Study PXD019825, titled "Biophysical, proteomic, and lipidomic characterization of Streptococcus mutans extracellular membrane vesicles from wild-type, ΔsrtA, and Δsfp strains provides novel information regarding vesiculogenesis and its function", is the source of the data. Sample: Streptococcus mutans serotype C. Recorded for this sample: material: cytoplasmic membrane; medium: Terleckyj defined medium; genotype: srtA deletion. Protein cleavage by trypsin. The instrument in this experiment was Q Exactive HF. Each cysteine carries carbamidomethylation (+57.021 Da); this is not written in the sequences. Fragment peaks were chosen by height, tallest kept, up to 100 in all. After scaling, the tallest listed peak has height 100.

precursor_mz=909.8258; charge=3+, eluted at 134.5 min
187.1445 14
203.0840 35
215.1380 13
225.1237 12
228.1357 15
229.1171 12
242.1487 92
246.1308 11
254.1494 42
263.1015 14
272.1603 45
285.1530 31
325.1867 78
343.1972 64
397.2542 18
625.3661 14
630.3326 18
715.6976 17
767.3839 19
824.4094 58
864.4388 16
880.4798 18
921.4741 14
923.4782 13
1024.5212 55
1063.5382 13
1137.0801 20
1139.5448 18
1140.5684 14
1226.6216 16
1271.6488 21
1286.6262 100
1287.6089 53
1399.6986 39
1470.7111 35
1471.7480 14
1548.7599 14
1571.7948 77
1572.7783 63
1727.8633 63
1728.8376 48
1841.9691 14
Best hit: LQTIFGNLLGVTAIFDTVGHANQAAR
Estimated probability: 0.90
PTMs: none
Molecular formula: C122H195N35O36
Theoretical neutral mass: 2726.4504 Da
Share of listed intensity explained: 61%
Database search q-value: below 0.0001
Source protein: Chromosome partition protein Smc (smc, Q7ZAL0)
Location: 613-638
Protein's organism: Streptococcus mutans
Measured neutral mass: 2726.456 Da
Order taken from the database: L1-Q2, I4-L9, G10-V11, A21-R26
Peak annotations: 187.14: TI-CO internal, 215.14: TI internal, 225.12: b2-NH3, 242.15: b2, 263.10: FD internal, 285.15: GNL internal, 325.19: b3-H2O, 343.20: b3, 630.33: y6, 767.38: y7, 824.41: y8, 864.44: y17 2+, 923.48: y9, 1024.52: y10, 1139.54: y11, 1286.63: y12, 1399.70: y13, 1470.71: y14, 1571.79: y15, 1727.86: y17
Likely also present: ISALVQNEVILNYYIDKVSDLYR, 3+, precursor 910.15. Ions: 272.16: b3, 880.48: y7, 1271.65: y10, 1548.76: y12